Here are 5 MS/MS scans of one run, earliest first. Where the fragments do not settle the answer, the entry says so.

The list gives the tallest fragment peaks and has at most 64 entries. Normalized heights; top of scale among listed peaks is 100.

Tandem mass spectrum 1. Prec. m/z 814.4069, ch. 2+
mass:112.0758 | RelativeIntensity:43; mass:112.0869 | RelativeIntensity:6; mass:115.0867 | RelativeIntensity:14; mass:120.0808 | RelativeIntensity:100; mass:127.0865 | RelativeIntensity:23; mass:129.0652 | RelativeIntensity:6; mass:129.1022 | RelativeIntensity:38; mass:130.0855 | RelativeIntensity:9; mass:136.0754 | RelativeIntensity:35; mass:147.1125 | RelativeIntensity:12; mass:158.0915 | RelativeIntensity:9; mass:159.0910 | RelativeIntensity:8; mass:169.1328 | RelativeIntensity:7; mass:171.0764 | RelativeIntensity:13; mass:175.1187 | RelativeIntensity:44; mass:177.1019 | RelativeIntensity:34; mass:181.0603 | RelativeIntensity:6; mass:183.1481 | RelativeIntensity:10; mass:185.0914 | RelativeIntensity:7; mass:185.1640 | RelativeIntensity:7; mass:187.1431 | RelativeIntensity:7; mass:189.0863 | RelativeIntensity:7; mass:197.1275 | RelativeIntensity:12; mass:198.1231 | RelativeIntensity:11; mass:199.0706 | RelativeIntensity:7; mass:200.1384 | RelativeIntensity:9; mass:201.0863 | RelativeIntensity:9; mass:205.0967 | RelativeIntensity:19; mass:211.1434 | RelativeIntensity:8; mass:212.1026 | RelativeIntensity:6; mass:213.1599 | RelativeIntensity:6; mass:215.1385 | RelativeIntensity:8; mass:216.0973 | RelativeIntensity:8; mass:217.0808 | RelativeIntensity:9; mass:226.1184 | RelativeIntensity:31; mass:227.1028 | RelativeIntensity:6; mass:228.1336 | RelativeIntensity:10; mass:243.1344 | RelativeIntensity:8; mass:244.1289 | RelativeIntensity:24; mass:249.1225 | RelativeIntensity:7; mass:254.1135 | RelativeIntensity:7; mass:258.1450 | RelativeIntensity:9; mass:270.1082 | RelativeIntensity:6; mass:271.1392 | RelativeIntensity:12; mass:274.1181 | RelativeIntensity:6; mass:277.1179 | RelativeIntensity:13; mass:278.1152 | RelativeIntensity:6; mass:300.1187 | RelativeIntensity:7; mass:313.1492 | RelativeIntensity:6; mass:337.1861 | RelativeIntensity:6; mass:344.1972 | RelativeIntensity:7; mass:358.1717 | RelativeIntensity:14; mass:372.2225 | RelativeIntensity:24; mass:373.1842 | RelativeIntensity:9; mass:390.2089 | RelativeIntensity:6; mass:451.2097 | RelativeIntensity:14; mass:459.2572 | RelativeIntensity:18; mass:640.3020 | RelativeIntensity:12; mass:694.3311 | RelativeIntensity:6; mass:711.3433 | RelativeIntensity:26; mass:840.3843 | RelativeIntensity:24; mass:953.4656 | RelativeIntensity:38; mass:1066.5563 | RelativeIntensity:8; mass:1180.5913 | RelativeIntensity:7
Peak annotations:
120.0808	imm F
175.1187	y1
953.4656	y8
136.0754	imm Y
177.1019	a2
226.1184	internal SK[Formyl]-H2O
711.3433	y6
840.3843	y7
244.1289	internal SK[Formyl]
205.0967	b2
358.1717	internal SK[Formyl]N
640.3020	y5
271.1392	internal K[Formyl]N
228.1336	internal NI
158.0915	y1-NH3
373.1842	y3-NH3
200.1384	internal NI-CO
201.0863	internal EA
216.0973	internal NT
243.1344	internal LE
215.1385	internal LE-CO
1066.5563	y9
1180.5913	y10
274.1181	b3-H2O
278.1152	internal YN
112.0869	imm R-NH3
390.2089	y3
Putative IDs:
1. GFSK[Formyl]NILEASYNTR (prob. 90%)

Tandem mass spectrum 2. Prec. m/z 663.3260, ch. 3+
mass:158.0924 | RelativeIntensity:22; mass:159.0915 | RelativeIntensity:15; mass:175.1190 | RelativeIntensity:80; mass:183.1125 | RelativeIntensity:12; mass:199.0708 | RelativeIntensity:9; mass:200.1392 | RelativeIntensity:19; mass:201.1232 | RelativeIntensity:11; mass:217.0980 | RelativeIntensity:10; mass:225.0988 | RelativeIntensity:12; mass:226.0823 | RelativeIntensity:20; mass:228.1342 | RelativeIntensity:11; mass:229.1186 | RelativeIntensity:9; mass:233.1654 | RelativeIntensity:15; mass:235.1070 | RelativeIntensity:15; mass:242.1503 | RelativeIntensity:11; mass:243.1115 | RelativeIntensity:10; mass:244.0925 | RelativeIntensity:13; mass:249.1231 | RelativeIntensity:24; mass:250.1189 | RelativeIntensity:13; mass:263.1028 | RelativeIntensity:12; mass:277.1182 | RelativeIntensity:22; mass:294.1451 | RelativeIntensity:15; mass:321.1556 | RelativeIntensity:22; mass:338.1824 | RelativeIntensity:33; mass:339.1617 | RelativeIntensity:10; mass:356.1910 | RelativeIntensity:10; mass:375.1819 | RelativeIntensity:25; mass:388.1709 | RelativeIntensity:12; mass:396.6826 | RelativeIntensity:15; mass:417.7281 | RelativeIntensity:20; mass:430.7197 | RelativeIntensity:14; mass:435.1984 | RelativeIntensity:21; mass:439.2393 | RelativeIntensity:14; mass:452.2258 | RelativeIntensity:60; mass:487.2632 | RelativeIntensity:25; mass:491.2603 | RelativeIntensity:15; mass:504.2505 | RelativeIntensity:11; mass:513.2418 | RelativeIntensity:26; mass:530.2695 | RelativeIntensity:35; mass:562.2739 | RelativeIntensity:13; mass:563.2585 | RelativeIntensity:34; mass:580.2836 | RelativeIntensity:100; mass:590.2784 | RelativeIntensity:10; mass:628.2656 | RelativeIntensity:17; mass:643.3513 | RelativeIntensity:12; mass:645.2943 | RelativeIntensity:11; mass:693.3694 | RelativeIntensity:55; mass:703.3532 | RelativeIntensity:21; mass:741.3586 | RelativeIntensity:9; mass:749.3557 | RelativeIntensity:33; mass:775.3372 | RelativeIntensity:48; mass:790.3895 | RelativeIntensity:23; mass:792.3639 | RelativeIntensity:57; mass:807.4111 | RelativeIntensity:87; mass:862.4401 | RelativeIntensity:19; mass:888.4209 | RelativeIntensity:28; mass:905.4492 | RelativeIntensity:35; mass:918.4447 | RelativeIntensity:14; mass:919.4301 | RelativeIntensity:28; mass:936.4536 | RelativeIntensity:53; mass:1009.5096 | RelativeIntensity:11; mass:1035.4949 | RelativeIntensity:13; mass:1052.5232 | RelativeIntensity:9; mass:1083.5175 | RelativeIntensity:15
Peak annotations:
580.2836	y4
807.4111	y6
175.1190	y1
452.2258	y3
792.3639	b6
693.3694	y5
936.4536	y7
775.3372	b6-NH3
905.4492	b7
530.2695	internal DK[Carbamyl]RS
563.2585	y4-NH3
338.1824	y2
888.4209	b7-NH3
919.4301	y7-NH3
249.1231	internal FE-CO
790.3895	y6-NH3
321.1556	y2-NH3
158.0924	y1-NH3
277.1182	internal FE
435.1984	y3-NH3
226.0823	internal EN-H2O
200.1392	internal NL-CO
1083.5175	y8
396.6826	b6++
235.1070	a2
918.4447	y7-H2O
562.2739	y4-H2O
244.0925	internal EN
1035.4949	b8-NH3
263.1028	b2
388.1709	b6-NH3++
201.1232	internal DL-CO
242.1503	internal LQ
228.1342	internal NL
356.1910	internal NLQ
1052.5232	b8
229.1186	internal DL
Putative IDs:
1. FDK[Carbamyl]RSDLFENLQNYR (prob. 90%)

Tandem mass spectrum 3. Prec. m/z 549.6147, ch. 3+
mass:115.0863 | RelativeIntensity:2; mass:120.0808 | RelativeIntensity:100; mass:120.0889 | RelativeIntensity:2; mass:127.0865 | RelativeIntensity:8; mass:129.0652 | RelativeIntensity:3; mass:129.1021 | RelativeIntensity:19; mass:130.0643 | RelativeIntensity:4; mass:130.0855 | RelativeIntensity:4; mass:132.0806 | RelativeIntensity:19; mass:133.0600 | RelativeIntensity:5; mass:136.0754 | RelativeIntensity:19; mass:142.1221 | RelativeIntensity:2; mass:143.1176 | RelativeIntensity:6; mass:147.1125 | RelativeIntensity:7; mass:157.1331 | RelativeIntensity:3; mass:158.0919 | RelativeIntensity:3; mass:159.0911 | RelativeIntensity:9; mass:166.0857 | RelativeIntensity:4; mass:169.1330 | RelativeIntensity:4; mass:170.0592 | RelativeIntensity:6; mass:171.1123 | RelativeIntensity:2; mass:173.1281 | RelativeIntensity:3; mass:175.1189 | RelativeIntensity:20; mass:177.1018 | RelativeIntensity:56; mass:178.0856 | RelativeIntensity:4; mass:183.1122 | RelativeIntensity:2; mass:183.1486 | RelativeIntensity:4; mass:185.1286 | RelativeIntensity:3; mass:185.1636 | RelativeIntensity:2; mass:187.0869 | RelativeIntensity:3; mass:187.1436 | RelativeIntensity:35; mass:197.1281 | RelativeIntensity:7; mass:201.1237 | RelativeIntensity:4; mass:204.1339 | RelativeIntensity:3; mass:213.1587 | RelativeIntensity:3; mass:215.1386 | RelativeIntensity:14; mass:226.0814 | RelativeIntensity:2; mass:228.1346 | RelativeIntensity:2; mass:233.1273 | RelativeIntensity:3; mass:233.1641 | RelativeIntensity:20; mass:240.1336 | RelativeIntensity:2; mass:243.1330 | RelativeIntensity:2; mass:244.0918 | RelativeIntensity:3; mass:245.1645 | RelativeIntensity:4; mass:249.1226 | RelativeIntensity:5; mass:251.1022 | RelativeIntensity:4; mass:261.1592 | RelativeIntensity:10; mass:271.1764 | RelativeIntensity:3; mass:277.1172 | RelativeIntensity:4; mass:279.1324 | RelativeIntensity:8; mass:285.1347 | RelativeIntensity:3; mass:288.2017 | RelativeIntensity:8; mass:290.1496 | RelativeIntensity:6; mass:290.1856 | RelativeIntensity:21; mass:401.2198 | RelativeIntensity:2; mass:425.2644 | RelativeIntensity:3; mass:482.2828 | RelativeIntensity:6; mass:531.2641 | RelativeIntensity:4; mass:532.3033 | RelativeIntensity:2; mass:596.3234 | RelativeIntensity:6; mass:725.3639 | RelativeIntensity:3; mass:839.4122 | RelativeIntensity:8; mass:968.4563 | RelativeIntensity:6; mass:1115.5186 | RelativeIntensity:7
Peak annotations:
120.0808	imm F
177.1018	a1
187.1436	internal LT-CO
290.1856	a2
233.1641	internal LF-CO
175.1189	y1
215.1386	internal LT
261.1592	internal LF
288.2017	y2
839.4122	y7
197.1281	internal LT-H2O
1115.5186	y9
596.3234	y5
290.1496	y5-NH3++
482.2828	y4
968.4563	y8
249.1226	internal FE-CO
277.1172	internal FE
244.0918	internal EN
725.3639	y6
158.0919	y1-NH3
425.2644	y3
271.1764	y2-NH3
401.2198	b3-H2O
226.0814	internal EN-H2O
532.3033	b4
Putative IDs:
1. [Carbamidomethyl]-FLTLFENENGHIR (prob. 40%)
2. something else (prob. 60%)

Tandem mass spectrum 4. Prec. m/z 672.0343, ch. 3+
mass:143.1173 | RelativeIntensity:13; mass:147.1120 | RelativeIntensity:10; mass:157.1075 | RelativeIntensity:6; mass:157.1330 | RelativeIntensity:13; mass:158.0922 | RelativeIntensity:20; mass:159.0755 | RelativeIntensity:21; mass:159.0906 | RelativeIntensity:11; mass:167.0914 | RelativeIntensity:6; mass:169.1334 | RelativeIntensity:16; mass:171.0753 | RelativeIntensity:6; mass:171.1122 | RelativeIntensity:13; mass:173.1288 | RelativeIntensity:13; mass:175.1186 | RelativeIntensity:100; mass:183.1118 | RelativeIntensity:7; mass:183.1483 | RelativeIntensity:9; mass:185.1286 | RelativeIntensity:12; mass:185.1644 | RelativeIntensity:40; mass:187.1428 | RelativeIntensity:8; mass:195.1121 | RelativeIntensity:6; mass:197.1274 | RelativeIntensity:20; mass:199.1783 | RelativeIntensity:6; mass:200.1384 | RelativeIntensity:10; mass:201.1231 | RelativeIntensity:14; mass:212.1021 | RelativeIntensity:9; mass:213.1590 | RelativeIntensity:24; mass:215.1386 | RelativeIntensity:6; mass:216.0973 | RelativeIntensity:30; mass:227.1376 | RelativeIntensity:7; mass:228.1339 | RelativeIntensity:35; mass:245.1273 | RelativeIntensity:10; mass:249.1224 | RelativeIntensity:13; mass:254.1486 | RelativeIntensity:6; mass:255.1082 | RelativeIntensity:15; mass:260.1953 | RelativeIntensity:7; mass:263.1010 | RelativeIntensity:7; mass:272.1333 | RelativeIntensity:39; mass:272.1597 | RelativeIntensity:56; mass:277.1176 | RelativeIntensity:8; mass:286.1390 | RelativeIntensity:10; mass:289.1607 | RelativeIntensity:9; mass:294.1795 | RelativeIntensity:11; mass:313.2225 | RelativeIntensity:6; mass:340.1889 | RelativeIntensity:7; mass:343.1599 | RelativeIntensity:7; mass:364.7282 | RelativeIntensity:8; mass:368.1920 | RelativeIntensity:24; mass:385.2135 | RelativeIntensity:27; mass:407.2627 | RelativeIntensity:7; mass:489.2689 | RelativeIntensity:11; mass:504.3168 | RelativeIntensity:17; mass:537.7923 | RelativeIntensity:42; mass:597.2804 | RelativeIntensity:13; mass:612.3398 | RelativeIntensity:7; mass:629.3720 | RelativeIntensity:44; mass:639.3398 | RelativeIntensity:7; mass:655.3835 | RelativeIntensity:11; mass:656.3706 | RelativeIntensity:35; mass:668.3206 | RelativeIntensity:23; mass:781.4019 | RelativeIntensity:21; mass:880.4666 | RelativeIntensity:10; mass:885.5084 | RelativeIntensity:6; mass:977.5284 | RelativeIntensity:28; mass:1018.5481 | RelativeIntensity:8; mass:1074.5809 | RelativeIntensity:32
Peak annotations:
175.1186	y1
537.7923	y10++
228.1339	internal GGL
1074.5809	y10
216.0973	b3
977.5284	y9
368.1920	b5-H2O
668.3206	y6
781.4019	y7
159.0755	b2
158.0922	y1-NH3
597.2804	y5
489.2689	y9++
294.1795	internal PPV
286.1390	internal LGD
880.4666	y8
407.2627	internal LPPV
343.1599	internal GLGD
157.1075	y1-H2O
Putative IDs:
1. TGGLGDVLGGLPPVLAGNGH[Carbamidomethyl]R (prob. 35%)
2. something else (prob. 65%)

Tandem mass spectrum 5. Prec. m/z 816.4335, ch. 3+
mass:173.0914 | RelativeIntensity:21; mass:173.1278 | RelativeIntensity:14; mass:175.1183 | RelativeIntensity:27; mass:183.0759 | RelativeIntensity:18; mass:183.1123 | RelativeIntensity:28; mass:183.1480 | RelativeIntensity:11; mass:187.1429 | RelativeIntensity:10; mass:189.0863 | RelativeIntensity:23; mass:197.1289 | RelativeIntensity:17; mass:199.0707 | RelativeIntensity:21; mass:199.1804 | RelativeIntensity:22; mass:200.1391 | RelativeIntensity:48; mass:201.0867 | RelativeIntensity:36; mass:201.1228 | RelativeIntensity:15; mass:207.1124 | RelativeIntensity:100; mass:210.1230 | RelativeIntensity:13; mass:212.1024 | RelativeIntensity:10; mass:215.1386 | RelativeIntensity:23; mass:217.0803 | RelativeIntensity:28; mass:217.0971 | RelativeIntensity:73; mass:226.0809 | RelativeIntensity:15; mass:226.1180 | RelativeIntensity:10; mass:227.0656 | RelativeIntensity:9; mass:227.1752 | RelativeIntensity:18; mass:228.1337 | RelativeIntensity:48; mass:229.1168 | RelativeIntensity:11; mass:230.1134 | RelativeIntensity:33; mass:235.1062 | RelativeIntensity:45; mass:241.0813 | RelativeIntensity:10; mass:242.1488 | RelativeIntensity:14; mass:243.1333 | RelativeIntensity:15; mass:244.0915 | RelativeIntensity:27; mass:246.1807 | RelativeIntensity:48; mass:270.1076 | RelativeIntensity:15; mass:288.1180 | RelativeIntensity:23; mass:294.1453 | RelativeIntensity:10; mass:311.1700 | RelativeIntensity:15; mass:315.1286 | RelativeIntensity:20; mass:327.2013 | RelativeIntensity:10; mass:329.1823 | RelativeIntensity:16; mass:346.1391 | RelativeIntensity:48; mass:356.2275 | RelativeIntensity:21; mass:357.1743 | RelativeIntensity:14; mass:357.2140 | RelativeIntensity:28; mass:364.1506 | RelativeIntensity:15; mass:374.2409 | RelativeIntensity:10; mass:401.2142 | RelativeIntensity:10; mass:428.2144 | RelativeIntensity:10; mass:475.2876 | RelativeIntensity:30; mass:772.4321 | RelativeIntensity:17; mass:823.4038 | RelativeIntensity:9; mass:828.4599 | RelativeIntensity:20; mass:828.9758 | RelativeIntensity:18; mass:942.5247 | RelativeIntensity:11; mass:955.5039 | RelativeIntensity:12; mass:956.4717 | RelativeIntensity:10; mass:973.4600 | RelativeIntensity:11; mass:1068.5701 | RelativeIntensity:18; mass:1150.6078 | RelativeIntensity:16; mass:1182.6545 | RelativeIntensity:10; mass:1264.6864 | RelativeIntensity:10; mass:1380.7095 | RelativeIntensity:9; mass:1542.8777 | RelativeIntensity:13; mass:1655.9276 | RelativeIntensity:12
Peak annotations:
207.1124	a2
217.0971	b2-H2O
246.1807	y2
346.1391	b3-H2O
235.1062	b2
475.2876	y4
357.2140	y3-NH3
288.1180	internal SEA
356.2275	y3-H2O
315.1286	internal AEN
828.4599	y14++
1150.6078	b20++
329.1823	internal NLT
311.1700	internal NLT-H2O
270.1076	internal SEA-H2O
364.1506	b3
357.1743	internal ENL
1542.8777	y13
1655.9276	y14
374.2409	y3
428.2144	internal AENL
Putative IDs:
1. FSEAENLLEIVRDDLNLTQVK with an M+1 precursor (prob. 65%)
2. FSEAEN[Deamidated]LLEIVRDDLNLTQVK (prob. 20%)
3. FSEAENLLEIVRDDLN[Deamidated]LTQVK (prob. 5%)
The 1 Da shift has two readings: isotope or deamidation.

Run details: The peptides come from proteins digested with trypsin. How were the ions fragmented? By HCD.